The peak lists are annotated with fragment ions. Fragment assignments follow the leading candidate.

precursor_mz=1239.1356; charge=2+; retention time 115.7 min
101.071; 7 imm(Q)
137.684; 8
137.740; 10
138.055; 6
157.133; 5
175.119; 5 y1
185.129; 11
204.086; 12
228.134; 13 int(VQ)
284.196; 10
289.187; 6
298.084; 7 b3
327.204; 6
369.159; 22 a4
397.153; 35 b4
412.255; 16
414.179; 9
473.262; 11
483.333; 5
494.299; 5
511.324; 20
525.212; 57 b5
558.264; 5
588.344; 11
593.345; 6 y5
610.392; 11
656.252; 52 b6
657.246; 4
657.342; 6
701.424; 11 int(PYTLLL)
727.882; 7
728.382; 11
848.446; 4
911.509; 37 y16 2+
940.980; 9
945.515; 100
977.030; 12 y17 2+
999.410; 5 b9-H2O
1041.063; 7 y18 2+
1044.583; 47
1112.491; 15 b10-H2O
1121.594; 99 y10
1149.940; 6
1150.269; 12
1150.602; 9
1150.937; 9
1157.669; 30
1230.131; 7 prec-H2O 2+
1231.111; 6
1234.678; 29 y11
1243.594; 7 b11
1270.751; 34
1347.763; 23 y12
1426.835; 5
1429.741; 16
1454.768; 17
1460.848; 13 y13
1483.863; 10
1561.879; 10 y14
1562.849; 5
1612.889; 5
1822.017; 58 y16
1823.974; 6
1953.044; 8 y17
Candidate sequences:
  C(+39.99)GPVQMPYTLLLPSSKEGLTFR 0.70
Measured neutral mass: 2476.257 Da

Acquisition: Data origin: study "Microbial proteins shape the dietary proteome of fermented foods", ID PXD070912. Sample conditions: material: tempeh; extract: SDS lysate, S-Trap tryptic peptides. Digest: trypsin. Spectra were acquired by HCD fragmentation; the instrument was Orbitrap Exploris 480.